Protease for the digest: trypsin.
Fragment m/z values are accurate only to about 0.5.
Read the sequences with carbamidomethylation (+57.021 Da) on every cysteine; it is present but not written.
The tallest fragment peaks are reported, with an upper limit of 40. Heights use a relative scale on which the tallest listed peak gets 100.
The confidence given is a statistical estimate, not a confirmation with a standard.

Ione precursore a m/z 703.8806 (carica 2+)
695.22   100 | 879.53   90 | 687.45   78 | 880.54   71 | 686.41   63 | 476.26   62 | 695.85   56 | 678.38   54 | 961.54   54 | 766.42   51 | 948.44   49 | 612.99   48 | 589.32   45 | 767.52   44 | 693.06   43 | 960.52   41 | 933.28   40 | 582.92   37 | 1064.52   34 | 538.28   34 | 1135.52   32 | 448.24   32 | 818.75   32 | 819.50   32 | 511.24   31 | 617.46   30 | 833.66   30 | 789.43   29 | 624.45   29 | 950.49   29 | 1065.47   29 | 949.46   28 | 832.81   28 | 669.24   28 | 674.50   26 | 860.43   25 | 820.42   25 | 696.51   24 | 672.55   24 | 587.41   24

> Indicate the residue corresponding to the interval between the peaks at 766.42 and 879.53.
The peaks are 113.11 apart, matching leucine or isoleucine (L/I) with residue mass 113.08.

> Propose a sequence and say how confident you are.
TGIANAIEVYEVK
Conf.: 99%

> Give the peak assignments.
y4 (538.28), prec-18^2 (695.22), y6 (766.42), y7 (879.53), y8 (950.49), y9 (1064.52), y9 13C (1065.47), y10 (1135.52)

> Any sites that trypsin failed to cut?
Missed sites: 0.

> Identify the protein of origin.
Prolactin regulatory element-binding protein (CGI_10027662, K1QRS8), residues 38 to 50 (not unique: other genes encoding it, 1).

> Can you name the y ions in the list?
y4, y6, y7, y8, y9 and y10.